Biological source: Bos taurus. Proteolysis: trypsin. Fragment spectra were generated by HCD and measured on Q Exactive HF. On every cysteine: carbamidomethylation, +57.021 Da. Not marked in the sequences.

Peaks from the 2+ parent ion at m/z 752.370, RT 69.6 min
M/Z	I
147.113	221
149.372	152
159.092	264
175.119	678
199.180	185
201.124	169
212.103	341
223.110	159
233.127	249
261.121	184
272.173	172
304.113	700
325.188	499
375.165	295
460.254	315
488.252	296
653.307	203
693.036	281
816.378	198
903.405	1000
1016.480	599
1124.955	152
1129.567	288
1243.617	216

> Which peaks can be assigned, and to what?
y1 175.12; y2 272.17; y5 653.31; y6 816.38; y7 903.41; y8 1016.48; y9 1129.57; y10 1243.62; b2 261.12; b3 375.17; b4 488.25; a2 233.13; a4 460.25; internal IS 201.12; internal PN 212.10; internal PNL 325.19

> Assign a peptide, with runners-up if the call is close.
YPNLISYSYMPR
Chance of being right: 0.99
Could also be: none close

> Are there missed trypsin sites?
Zero.